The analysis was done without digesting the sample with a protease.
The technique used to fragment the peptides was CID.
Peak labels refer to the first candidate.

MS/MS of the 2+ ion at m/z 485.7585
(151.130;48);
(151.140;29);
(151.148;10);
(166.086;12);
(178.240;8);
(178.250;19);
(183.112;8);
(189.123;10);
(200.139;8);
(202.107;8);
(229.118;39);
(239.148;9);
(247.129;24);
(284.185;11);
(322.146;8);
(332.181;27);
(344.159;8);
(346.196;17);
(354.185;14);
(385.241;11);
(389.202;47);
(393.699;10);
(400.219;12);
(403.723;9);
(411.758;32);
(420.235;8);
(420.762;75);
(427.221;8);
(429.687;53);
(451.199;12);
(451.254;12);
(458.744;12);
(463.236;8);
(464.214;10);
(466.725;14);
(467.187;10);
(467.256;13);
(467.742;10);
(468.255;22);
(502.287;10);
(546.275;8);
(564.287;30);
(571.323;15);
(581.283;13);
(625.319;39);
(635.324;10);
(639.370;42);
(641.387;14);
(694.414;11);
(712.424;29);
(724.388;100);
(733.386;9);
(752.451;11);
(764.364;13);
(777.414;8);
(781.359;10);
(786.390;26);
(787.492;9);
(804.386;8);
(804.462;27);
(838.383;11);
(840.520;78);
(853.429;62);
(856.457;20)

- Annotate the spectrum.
  724.39	b_7+
853.43	b_8+
625.32	b_6+
229.12	y_2-H2O+
786.39	y_7+
247.13	y_2+
346.20	y_3+

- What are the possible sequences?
  ALPDDLVEV
How sure: 99%
Could also be: none close